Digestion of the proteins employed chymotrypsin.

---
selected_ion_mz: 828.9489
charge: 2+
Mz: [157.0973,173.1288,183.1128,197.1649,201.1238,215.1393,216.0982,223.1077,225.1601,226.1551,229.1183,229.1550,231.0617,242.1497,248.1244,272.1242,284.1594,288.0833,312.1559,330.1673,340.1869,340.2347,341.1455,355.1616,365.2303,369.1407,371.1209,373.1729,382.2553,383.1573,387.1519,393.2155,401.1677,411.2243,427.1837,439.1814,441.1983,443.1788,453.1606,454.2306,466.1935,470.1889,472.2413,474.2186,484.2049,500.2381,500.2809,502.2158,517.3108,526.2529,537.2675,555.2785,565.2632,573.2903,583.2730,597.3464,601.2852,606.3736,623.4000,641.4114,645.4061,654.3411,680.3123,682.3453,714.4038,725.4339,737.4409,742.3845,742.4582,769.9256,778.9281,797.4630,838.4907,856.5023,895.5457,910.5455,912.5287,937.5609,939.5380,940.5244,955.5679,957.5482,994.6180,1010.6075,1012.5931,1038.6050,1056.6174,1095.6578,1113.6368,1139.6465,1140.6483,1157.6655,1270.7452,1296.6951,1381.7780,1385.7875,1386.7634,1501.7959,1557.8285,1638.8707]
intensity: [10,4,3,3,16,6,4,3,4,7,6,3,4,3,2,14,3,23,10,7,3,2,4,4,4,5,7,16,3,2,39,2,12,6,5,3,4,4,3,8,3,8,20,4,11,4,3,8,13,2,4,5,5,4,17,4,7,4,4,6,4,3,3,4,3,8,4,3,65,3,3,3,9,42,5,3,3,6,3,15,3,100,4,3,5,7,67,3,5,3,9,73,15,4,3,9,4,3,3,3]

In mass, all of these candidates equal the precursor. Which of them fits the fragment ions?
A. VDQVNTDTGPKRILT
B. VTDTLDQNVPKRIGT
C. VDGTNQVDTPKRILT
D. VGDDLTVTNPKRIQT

D; VGDDLTVTNPKRIQT. Count of matched b and y ions: 1 for A, 3 for B, 4 for C and 17 for D.

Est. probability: 0.99
Peak annotations:
| m/z | ion |
|---|---|
| 957.5482 | y8 |
| 1157.6655 | y10 |
| 1056.6174 | y9 |
| 742.4582 | y6 |
| 856.5023 | y7 |
| 387.1519 | b4 |
| 288.0833 | int GDD |
| 472.2413 | a5 |
| 583.2730 | b6-H2O |
| 201.1238 | int TV |
| 940.5244 | y8-NH3 |
| 1270.7452 | y11 |
| 272.1242 | b3 |
| 517.3108 | y4 |
| 401.1677 | int GDDL |
| 312.1559 | int DLT-H2O |
| 157.0973 | b2 |
| 1140.6483 | y10-NH3 |
| 1385.7875 | y12 |
| 838.4907 | y7-H2O |
| 725.4339 | y6-NH3 |
| 226.1551 | int PK |
| 330.1673 | int DLT |
| 1038.6050 | y9-H2O |
| 601.2852 | b6 |
| 215.1393 | int LT |
| 229.1183 | int DL |
| 369.1407 | b4-H2O |
| 1296.6951 | b12 |
| 231.0617 | int DD |
| 216.0982 | int TN |
| 173.1288 | int TV-CO |
| 645.4061 | y5 |
| 573.2903 | a6 |
| 623.4000 | int PKRIQ |
| 500.2381 | b5 |
| 682.3453 | b7-H2O |
| 183.1128 | int TV-H2O |
| 242.1497 | int IQ |
| 939.5380 | y8-H2O |
| 500.2809 | y4-NH3 |
| 1139.6465 | y10-H2O |
| 382.2553 | int PKR |
| 1557.8285 | y14 |
| 248.1244 | y2 |